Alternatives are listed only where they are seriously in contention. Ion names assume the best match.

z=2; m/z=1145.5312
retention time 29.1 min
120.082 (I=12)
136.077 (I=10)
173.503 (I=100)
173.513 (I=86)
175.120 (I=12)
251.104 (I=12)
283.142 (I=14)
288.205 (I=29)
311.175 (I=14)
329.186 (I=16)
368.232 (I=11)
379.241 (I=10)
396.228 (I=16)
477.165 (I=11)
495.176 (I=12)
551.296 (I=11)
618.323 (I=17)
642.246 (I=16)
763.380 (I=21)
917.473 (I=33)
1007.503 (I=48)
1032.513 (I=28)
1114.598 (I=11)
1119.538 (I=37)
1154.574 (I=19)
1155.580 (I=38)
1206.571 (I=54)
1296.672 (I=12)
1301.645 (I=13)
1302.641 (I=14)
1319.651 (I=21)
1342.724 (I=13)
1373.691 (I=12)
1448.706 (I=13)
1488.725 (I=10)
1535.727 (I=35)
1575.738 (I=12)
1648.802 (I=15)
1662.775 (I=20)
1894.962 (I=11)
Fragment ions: y11 = 1206.571, y10 = 1119.538, y14 = 1535.727, y8 = 917.473, y2 = 288.205, y9 = 1032.513, y12 = 1319.651, y5 = 618.323, b5 = 642.246, internal ISQ = 329.186, y15 = 1648.802, internal ISQ-H2O = 311.175, y12-NH3 = 1302.641, y12-H2O = 1301.645, y13 = 1448.706, b4 = 495.176, F immonium = 120.082, y1 = 175.120, a2 = 251.104, b4-H2O = 477.165, Y immonium = 136.077
Likeliest peptide: DYSEFLSELSSN[+0.9840]GEISQDLR (high, 99%)
Monoisotopic mass: 2289.0285 Da
Precursor mass error: +8.5 ppm
Intensity explained: 47%
Taxon: Saccharomyces cerevisiae
Measured neutral mass: 2289.048 Da

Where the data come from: Derived from Saccharomyces cerevisiae. Recorded for this sample: method: nano C18 LC, Orbitrap Fusion DDA, label-free. Protease for the digest: trypsin. Which fragmentation method? HCD.